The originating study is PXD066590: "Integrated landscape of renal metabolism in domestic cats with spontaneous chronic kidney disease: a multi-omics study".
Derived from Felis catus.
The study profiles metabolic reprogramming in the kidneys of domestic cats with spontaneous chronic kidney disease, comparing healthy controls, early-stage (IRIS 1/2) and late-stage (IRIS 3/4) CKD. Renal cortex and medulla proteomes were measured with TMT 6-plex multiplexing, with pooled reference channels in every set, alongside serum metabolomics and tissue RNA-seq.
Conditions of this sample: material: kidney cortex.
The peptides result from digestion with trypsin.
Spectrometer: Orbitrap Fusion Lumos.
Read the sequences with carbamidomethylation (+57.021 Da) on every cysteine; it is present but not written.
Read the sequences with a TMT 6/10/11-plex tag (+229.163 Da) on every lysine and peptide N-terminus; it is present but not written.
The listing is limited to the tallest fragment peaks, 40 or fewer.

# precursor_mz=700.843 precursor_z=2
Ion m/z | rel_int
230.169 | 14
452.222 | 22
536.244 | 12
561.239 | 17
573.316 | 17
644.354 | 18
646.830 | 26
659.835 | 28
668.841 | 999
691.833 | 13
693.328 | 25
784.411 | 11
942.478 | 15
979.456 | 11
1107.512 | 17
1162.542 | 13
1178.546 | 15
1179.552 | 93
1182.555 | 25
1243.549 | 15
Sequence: GASQAGM[Oxidation]TGYGR
Match probability: 85%
Could also be: none
Elemental formula: C54[13C]4H94N17[15N]O20S | Theoretical neutral mass: 1399.6717 Da | Explained intensity: 82% | Bonds covered: 3 of 11 | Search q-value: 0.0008 | Organism: Felis catus | Order not shown by the fragments: G1-Q4, G6-T8, G9-R12
Peak identities: cleaved tag = 230.169, y4+ = 452.222, y5-NH3+ = 536.244, b4+ = 573.316, b5+ = 644.354, precursor-CH4SO++ = 668.841, precursor-H2O++ = 691.833, y7-CH4SO+ = 693.328, b7-CH4SO+ = 784.411, b9-CH4SO+ = 942.478, y10-CH4SO+ = 979.456